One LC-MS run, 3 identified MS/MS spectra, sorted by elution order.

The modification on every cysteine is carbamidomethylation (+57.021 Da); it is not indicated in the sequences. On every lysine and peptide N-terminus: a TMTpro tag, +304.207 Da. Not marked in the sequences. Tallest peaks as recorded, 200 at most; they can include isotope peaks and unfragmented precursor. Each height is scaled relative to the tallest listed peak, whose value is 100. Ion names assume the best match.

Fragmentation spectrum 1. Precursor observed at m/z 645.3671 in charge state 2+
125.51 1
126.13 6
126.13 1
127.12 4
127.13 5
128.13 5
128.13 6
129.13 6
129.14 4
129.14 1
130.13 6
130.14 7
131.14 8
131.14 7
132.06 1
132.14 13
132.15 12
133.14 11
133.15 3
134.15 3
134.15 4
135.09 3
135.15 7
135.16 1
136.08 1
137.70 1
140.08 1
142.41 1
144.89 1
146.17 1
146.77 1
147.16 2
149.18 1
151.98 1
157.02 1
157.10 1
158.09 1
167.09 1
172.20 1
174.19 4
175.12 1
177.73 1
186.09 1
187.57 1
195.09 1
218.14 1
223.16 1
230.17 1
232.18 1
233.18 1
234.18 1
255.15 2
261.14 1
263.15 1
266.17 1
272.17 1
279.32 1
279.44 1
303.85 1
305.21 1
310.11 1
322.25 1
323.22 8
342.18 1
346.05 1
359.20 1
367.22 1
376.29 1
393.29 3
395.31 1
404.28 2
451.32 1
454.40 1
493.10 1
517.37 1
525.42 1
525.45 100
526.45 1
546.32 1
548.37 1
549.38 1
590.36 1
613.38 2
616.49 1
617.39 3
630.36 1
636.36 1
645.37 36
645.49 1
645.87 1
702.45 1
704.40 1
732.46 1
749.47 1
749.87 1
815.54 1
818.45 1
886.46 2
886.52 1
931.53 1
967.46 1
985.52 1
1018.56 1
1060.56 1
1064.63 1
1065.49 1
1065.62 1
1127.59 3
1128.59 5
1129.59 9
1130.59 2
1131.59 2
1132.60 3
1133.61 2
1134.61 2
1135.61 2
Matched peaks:
- 175.12: y1 +R
- 272.17: y2 +P
- 359.20: y3 +S
- 886.46: y7
- 404.28: b1 +V
- 590.36: b2 +W
- 704.40: b3 +N
- 818.45: b4 +N
- 931.53: b5 +L
- 1018.56: b6 +S
- 158.09: y1-NH3
- 255.15: y2-NH3
- 342.18: y3-NH3
- 376.29: a1
- 636.36: parent-H2O++
- 645.37: parent++
- 305.21: whole tag
- 126.13: reporter
- 126.13: reporter
- 127.12: reporter
- 127.13: reporter
- 128.13: reporter
- 128.13: reporter
- 129.13: reporter
- 129.14: reporter
- 129.14: reporter
- 130.13: reporter
- 130.14: reporter
- 131.14: reporter
- 131.14: reporter
- 132.14: reporter
- 132.15: reporter
- 133.14: reporter
- 133.15: reporter
- 134.15: reporter
- 134.15: reporter
- 135.15: reporter
- 135.16: reporter
- 645.87: parent++ isotope
Suggested sequence: VWNNLSPR
Est. probability: 0.90
Protein match: Ribosomal biogenesis protein LAS1L (Las1l, A2BE28); Residues the ladder does not order: none

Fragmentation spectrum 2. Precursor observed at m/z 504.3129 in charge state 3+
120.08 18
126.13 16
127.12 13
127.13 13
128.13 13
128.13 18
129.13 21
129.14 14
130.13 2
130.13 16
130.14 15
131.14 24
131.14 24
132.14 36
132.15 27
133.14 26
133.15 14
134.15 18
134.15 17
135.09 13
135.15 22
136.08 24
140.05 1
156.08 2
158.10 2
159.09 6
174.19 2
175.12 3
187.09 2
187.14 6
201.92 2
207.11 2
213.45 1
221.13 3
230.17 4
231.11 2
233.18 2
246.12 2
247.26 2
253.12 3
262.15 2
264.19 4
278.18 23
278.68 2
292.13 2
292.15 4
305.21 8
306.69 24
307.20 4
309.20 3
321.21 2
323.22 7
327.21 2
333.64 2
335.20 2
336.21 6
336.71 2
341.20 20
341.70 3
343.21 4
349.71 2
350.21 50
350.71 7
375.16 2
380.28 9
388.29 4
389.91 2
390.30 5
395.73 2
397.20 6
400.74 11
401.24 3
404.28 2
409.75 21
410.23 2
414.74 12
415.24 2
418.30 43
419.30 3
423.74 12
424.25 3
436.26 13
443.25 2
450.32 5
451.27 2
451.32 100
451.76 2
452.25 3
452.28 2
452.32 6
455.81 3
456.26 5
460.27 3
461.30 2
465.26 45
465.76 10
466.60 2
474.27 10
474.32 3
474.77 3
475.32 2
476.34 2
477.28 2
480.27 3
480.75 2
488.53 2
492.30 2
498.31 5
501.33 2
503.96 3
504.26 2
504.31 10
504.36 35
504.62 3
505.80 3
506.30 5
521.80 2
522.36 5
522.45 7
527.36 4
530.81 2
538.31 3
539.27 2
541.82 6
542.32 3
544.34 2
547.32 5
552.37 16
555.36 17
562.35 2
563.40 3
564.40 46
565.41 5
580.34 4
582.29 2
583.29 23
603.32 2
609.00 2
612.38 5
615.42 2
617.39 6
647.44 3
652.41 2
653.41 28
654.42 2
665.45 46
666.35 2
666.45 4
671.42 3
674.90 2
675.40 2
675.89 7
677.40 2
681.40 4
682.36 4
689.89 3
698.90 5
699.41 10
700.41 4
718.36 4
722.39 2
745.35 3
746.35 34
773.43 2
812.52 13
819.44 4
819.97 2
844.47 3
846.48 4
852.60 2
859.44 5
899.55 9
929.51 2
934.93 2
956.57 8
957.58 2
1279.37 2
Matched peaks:
- 451.32: y1 +K
- 564.40: y2 +L
- 665.45: y3 +T
- 812.52: y4 +F
- 899.55: y5 +S
- 956.57: y6 +G
- 547.32: y7++ +H
- 418.30: b1 +I
- 555.36: b2 +H
- 278.18: b2++
- 612.38: b3 +G
- 306.69: b3++
- 699.41: b4 +S
- 350.21: b4++
- 846.48: b5 +F
- 423.74: b5++
- 474.27: b6++ +T
- 530.81: b7++ +L
- 647.44: y3-H2O
- 538.31: y7-H2O++
- 681.40: b4-H2O
- 341.20: b4-H2O++
- 414.74: b5-H2O++
- 929.51: b6-H2O
- 465.26: b6-H2O++
- 521.80: b7-H2O++
- 390.30: a1
- 527.36: a2
- 671.42: a4
- 498.31: parent-H2O+++
- 504.31: parent+++
- 292.13: internal-GSF
- 120.08: immonium F
- 305.21: whole tag
- 126.13: reporter
- 127.12: reporter
- 127.13: reporter
- 128.13: reporter
- 128.13: reporter
- 129.13: reporter
- 129.14: reporter
- 130.13: reporter
- 130.14: reporter
- 131.14: reporter
- 131.14: reporter
- 132.14: reporter
- 132.15: reporter
- 133.14: reporter
- 133.15: reporter
- 134.15: reporter
- 134.15: reporter
- 135.15: reporter
- 278.68: b2++ isotope
- 307.20: b3++ isotope
- 341.70: b4-H2O++ isotope
- 350.71: b4++ isotope
- 415.24: b5-H2O++ isotope
- 419.30: b1 isotope
- 424.25: b5++ isotope
- 465.76: b6-H2O++ isotope
- 474.77: b6++ isotope
- 565.41: y2 isotope
- 666.45: y3 isotope
- 700.41: b4 isotope
- 957.58: y6 isotope
Suggested sequence: IHGSFTLK
Est. probability: 0.99
Protein match: Bridge-like lipid transfer protein family member 1 (Bltp1, A2AAE1); Residues the ladder does not order: none

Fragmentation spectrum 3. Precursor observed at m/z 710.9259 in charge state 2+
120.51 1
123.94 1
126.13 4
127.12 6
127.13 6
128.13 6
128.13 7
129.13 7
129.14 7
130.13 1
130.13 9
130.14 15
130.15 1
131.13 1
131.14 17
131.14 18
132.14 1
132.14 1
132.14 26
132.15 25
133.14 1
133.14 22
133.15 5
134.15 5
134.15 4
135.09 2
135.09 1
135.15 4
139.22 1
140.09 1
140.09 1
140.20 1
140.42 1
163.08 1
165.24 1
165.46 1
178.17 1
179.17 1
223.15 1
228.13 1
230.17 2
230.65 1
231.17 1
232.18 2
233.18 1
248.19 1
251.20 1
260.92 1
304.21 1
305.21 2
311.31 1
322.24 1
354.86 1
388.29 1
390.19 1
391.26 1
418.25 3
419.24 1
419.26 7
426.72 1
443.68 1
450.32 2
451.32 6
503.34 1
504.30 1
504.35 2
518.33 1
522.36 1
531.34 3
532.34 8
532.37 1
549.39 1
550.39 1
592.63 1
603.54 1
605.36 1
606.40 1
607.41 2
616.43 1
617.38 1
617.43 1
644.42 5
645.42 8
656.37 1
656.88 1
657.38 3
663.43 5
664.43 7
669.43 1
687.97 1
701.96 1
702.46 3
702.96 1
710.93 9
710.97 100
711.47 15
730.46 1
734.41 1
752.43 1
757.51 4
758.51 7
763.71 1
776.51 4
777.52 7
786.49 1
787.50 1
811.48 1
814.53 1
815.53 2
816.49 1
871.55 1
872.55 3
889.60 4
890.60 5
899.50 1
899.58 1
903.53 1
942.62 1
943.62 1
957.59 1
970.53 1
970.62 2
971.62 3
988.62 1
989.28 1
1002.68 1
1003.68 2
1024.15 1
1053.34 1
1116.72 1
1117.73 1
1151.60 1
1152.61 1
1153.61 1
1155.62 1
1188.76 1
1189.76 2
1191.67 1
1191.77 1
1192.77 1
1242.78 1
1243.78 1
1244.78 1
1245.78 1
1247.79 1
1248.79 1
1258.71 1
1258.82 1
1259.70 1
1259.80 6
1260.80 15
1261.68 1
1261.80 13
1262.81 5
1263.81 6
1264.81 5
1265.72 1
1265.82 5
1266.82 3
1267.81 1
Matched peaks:
- 451.32: y1 +K
- 522.36: y2 +A
- 669.43: y3 +F
- 816.49: y4 +F
- 903.53: y5 +S
- 419.26: b1 +N
- 518.33: b2 +V
- 605.36: b3 +S
- 752.43: b4 +F
- 899.50: b5 +F
- 970.53: b6 +A
- 504.35: y2-H2O
- 734.41: b4-H2O
- 391.26: a1
- 710.93: parent++
- 305.21: whole tag
- 126.13: reporter
- 127.12: reporter
- 127.13: reporter
- 128.13: reporter
- 128.13: reporter
- 129.13: reporter
- 129.14: reporter
- 130.13: reporter
- 130.13: reporter
- 130.14: reporter
- 130.15: reporter
- 131.13: reporter
- 131.14: reporter
- 131.14: reporter
- 132.14: reporter
- 132.14: reporter
- 132.14: reporter
- 132.15: reporter
- 133.14: reporter
- 133.14: reporter
- 133.15: reporter
- 134.15: reporter
- 134.15: reporter
- 135.15: reporter
Suggested sequence: NVSFFAK
Est. probability: 0.90
Protein match: Elongator complex protein 6 (Elp6, Q8BK75); Residues the ladder does not order: none

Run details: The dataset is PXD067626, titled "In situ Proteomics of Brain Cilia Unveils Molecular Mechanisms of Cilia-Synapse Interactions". Sampled organism(s): Mus musculus. The sample: extract: streptavidin-enriched biotinylated proteins; fraction: fraction 11. The protease used was trypsin. Fragmentation: HCD.